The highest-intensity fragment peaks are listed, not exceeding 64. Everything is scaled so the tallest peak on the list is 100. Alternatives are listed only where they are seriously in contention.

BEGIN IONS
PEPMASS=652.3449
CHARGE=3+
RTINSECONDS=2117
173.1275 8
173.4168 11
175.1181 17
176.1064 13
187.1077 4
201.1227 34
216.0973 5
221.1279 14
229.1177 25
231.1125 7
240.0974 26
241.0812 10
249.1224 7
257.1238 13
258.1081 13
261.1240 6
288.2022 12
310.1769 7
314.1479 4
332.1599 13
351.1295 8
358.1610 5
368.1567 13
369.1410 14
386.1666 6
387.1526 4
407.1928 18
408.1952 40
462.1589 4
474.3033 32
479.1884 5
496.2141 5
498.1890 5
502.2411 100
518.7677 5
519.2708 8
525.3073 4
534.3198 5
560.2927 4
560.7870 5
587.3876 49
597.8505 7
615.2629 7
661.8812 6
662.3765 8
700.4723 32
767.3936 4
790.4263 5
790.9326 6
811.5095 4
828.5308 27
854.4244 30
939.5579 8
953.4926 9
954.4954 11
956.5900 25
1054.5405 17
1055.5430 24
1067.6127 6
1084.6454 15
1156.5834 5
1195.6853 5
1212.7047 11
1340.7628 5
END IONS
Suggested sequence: VEEQEQQQQQIIK(cm)IR (confidence 75%)
Neutral mass: 1954.013 Da
What each peak is:
y1 175.1181
a2 201.1227
b2 229.1177
y2 288.2022
b3 358.1610
int(QEQ-H2O) 368.1567
int(EEQ-H2O) 369.1410
int(QEQ) 386.1666
int(EEQ) 387.1526
y3 474.3033
y4 587.3876
b5 615.2629
y10-NH3 2+ 662.3765
y5 700.4723
y12-H2O 2+ 790.4263
y12-H2O 2+ iso1 790.9326
y6-NH3 811.5095
y6 828.5308
y7-NH3 939.5579
y7 956.5900
y8-NH3 1067.6127
y8 1084.6454
y9-NH3 1195.6853
y9 1212.7047
y10 1340.7628

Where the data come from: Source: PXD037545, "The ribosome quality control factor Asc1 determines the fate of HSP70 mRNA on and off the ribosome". The specimen is from Saccharomyces cerevisiae. Asc1-3xFLAG yeast in YPD at 25°C, heat shocked 1 h at 42°C; glass-bead lysis; anti-FLAG M2 bead IP; in-gel trypsin digest; C18 nanoLC with 2-35% acetonitrile gradient; Orbitrap Fusion MS/MS. Recorded for this sample: strain: BY4741; material: cell lysate; genotype: Asc1-3xFLAG tagged; treatment: heat shock 42°C; time: 1 h; medium: YPD; extract: anti-FLAG immunoprecipitation. The sample was digested using trypsin. MS/MS acquired on Orbitrap Fusion.